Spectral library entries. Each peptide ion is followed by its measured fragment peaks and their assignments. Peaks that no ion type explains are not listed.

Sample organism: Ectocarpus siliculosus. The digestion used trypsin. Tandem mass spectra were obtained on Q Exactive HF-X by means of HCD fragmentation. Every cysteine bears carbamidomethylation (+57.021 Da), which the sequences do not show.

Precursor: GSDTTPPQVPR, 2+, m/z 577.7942
{112.09, 8} (imm(R-NH3))
{158.09, 11} (y1-NH3)
{175.12, 57} (y1)
{242.08, 9} (b3-H2O)
{272.17, 14} (y2)
{298.68, 7} (y5^2+)
{343.13, 8} (b4-H2O)
{347.21, 49} (y6^2+)
{361.14, 8} (b4)
{444.17, 20} (b5-H2O)
{559.24, 12} (b6)
{596.35, 15} (y5)
{656.29, 8} (b7)
{693.40, 100} (y6)
{794.45, 14} (y7)
Reliability: confident, 99%

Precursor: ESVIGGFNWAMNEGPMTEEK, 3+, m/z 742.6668
{159.09, 70} (imm(W))
{199.07, 29} (b2-H2O)
{217.08, 17} (b2)
{228.13, 25} (IGG internal)
{276.16, 15} (y2)
{298.14, 42} (b3-H2O)
{316.15, 26} (b3)
{387.19, 13} (y3-H2O)
{506.24, 26} (y4)
{734.34, 44} (y6)
{791.37, 100} (y7)
{804.40, 16} (b8)
{1017.42, 13} (y9-NH3)
{1034.44, 44} (y9)
{1165.49, 41} (y10)
{1236.52, 23} (y11)
Reliability: confident, 99%

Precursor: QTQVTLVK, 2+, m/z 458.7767
{72.08, 38} (imm(V))
{74.06, 8} (imm(T))
{84.05, 22} (imm(Q-NH3))
{84.08, 29} (imm(K-NH3))
{86.10, 55} (imm(L/I))
{101.07, 58} (a1)
{129.10, 59} (y1-H2O)
{130.09, 51} (y1-NH3)
{147.11, 100} (y1)
{183.11, 11} (VT-H2O internal)
{187.14, 6} (TL-CO internal)
{201.13, 8} (VT internal)
{202.12, 8} (a2)
{212.10, 21} (b2-H2O)
{213.09, 17} (b2-NH3)
{215.14, 15} (TL internal)
{230.11, 16} (b2)
{246.18, 54} (y2)
{296.20, 9} (VTL-H2O internal)
{314.21, 7} (VTL internal)
{335.22, 12} (y6-H2O^2+)
{340.16, 7} (b3-H2O)
{341.15, 22} (b3-NH3)
{359.27, 18} (y3)
{439.23, 10} (b4-H2O)
{449.77, 62} (p-H2O^2+)
{540.28, 9} (b5-H2O)
{541.27, 7} (b5-NH3)
{559.38, 31} (y5)
{653.36, 17} (b6-H2O)
{670.42, 19} (y6-NH3)
{687.44, 11} (y6)
Reliability: confident, 99%

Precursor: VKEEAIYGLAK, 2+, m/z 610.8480
{86.10, 70} (imm(L/I))
{102.06, 10} (imm(E))
{129.10, 100} (y1-H2O)
{130.09, 9} (y1-NH3)
{136.08, 13} (imm(Y))
{147.11, 22} (y1)
{201.12, 4} (y2-NH3)
{218.15, 8} (y2)
{228.17, 12} (b2)
{357.21, 4} (b3)
{388.26, 6} (y4)
{551.32, 8} (y5)
{561.31, 18} (y10^2+)
{735.44, 6} (y7)
{864.48, 8} (y8)
{993.53, 20} (y9)
Reliability: confident, 99%